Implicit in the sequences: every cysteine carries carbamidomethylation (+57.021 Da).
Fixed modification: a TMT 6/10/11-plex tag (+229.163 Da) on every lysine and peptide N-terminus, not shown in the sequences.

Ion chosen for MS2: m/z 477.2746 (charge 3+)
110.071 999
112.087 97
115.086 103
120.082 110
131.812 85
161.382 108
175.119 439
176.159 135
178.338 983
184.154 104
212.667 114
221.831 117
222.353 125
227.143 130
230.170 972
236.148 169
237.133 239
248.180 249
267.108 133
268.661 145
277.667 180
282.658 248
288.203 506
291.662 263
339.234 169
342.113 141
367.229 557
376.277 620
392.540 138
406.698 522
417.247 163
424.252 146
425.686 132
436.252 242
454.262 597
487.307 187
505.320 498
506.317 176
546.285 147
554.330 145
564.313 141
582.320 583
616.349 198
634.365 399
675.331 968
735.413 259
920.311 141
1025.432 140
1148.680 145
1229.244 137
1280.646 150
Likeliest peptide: HSQLTEEK
Est. probability: 99%
PTMs: only the fixed ones | Chemical formula: C56[13C]8H106N14[15N]2O20 | Matched intensity: 48% | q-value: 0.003 | From protein: Myosin-11 (MYH11, P35749) | Protein positions: 882-889 | Residues whose order the peaks leave open: none
Assigned peaks: 110.071 Imm-H, 230.170 whole tag, 282.658 b3-H2O 2+, 291.662 b3 2+, 339.234 a1, 367.229 b1, 376.277 y1, 436.252 b2-H2O, 454.262 b2, 487.307 y2-H2O, 505.320 y2, 554.330 a3, 564.313 b3-H2O, 582.320 b3, 616.349 y3-H2O, 634.365 y3, 735.413 y4

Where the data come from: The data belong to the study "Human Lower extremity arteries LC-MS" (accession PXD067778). The sample is from Homo sapiens. Sample details: material: lower extremity artery. Proteolysis: trypsin. Peptides were fragmented with HCD and the spectra were recorded on TripleTOF 5600.